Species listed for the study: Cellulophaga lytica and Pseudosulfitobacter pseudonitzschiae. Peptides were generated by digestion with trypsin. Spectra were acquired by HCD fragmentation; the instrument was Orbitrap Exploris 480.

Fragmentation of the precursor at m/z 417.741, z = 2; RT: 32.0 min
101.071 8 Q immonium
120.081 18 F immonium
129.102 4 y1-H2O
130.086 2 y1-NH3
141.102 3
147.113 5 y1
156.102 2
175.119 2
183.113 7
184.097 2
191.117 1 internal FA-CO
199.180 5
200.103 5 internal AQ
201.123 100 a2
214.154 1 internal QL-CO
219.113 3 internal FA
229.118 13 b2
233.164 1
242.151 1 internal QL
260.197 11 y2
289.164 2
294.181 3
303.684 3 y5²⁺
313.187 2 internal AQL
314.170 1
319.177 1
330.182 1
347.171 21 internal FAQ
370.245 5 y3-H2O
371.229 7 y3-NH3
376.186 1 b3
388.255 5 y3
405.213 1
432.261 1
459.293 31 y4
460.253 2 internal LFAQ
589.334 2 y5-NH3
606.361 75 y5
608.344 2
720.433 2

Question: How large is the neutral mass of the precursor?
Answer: 833.467 Da [(m/z − 1.00728) × 2].

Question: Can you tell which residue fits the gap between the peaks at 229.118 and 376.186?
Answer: Taking the difference yields 147.068, in agreement with phenylalanine (F), residue mass 147.068.

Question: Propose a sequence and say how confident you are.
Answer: DLFAQLK, 99%